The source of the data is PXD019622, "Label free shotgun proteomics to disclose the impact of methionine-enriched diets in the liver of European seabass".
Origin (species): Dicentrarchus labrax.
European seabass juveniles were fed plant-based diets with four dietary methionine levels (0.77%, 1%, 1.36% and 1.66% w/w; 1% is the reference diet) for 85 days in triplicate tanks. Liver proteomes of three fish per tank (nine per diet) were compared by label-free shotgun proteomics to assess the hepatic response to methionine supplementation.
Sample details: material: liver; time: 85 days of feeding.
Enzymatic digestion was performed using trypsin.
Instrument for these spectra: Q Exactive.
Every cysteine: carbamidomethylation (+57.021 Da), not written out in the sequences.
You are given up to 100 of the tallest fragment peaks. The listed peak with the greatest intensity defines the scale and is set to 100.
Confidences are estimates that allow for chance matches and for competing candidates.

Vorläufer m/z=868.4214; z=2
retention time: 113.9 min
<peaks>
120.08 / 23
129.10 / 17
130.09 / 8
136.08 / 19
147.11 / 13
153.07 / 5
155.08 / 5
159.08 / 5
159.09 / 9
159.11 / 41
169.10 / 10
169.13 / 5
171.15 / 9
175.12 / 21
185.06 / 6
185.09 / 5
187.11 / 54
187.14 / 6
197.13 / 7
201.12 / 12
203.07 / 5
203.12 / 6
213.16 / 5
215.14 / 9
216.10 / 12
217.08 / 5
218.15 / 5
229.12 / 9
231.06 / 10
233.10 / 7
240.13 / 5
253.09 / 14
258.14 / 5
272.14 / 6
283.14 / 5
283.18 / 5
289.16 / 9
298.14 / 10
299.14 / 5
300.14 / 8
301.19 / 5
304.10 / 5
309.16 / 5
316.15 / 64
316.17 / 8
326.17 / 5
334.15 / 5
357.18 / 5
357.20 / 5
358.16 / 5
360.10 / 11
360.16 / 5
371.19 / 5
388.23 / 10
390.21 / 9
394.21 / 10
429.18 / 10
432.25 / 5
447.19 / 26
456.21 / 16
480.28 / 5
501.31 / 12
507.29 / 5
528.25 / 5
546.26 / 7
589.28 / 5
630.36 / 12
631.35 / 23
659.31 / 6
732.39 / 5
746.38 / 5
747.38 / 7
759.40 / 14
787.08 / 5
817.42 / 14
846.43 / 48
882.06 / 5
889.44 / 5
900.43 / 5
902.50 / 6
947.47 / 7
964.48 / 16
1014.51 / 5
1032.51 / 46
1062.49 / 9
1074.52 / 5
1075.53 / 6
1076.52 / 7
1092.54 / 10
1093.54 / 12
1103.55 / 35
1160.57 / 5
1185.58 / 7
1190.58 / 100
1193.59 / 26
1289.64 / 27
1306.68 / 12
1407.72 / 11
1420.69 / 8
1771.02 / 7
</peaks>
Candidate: SVEMVSAWSEELVNR
Match probability: 0.99
PTMs: none
Calculated mass: 1734.8247 Da
Precursor error: +2.1 ppm
Intensity explained: 53%
Cleavages seen: 13 of 14
Neutral mass: 1734.828 Da
Stretches of unproven order: S1-V2
Assignments:
y1: 175.12
y2: 289.16
y3: 388.23
y4: 501.31
y5: 630.36
y6: 759.40
y7: 846.43
y8: 1032.51
y9: 1103.55
y10: 1190.58
y11: 1289.64
y12: 1420.69
b2: 187.11
b3: 316.15
b4: 447.19
b5: 546.26
y2-17: 272.14
b2-18: 169.10
b3-18: 298.14
b4-18: 429.18
b5-18: 528.25
a2: 159.11
int SA: 159.08
int VE-28: 201.12
int LV: 213.16
int SE: 217.08
int VE: 229.12
int VSA-18: 240.13
int VSA: 258.14
int VEM: 360.16
imm W: 159.09